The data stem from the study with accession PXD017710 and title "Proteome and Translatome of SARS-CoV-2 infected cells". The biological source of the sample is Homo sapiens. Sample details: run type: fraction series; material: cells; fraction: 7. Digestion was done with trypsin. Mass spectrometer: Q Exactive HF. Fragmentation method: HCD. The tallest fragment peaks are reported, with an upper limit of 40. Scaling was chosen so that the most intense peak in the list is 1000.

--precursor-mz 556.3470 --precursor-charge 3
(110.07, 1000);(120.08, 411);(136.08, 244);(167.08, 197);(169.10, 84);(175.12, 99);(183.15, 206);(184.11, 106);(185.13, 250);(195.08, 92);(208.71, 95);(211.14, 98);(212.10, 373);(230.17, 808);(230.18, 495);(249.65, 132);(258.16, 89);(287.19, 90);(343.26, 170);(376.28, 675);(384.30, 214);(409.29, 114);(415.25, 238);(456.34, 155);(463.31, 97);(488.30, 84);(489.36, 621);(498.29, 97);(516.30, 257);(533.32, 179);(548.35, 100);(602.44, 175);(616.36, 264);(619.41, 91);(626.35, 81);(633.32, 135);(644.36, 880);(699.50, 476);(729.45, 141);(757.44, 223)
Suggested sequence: (+229.16)-GQTQIPNPLLK(+229.16)
Confidence: almost certain, 99%
Competing matches: none in contention
Modifications: a TMT 6/10/11-plex tag on the N-terminus and a TMT 6/10/11-plex tag on K11; Chemical formula: C70[13C]8H133N17[15N]2O20; Mass error: +0.5 ppm; Backbone bonds with an ion: 9 of 10; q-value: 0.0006; Taxon: Homo sapiens; Precursor neutral mass: 1666.019 Da; Residues whose order the peaks leave open: P6-N7
Fragment matches: 644.36 -> b4 | 230.17 -> cleaved tag | 376.28 -> y1 | 489.36 -> y2 | 699.50 -> y4 | 616.36 -> a4 | 516.30 -> b3 | 415.25 -> b2 | 757.44 -> b5 | 602.44 -> y3 | 729.45 -> a5 | 498.29 -> b3-H2O | 287.19 -> b1 | 488.30 -> a3 | 626.35 -> b4-H2O